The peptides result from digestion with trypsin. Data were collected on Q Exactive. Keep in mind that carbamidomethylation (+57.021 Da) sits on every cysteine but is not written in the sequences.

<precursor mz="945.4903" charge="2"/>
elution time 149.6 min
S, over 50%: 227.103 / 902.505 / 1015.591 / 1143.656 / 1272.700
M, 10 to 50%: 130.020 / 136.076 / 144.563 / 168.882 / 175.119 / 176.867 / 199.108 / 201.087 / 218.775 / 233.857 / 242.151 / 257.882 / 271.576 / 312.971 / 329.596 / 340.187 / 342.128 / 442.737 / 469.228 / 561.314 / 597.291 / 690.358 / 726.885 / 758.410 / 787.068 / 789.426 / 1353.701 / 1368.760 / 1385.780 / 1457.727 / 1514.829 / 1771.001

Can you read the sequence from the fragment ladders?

Precursor m/z 945.4903, charge 2+, neutral mass 1888.966 Da.

The y series is read from the C-terminus and starts from water plus a proton (19.018):
y1 175.119: +156.101 = R
y 561.314: +386.195 = an unread stretch
y 690.358: +129.044 = E
y 789.426: +99.068 = V
y 902.505: +113.079 = L/I
y 1015.591: +113.086 = L/I
y 1143.656: +128.065 = Q
y 1272.700: +129.044 = E
y 1385.780: +113.080 = L/I
y 1514.829: +129.049 = E
From the final y ion to the whole peptide (MH+): 375.14 = an unread stretch

These singly charged ions give only part of the sequence: <375.14>ELEQLLVE<386.195>R. Read L as L or I.

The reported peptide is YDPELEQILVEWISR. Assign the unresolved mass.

The gap of 375.14 is YDP, calculated 375.143.
The gap of 386.195 is WIS, calculated 386.195.
Peptide mass: 1888.957 Da (calculated).

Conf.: 0.99
Fragment annotation:
136.08	imm. Y
175.12	y1
199.11	internal PE-CO
227.10	internal PE
242.15	internal QI
340.19	internal PEL
342.13	internal DPE
469.23	internal PELE
561.31	y4
597.29	internal PELEQ
690.36	y5
789.43	y6
902.51	y7
1015.59	y8
1143.66	y9
1272.70	y10
1368.76	y11-NH3
1385.78	y11
1514.83	y12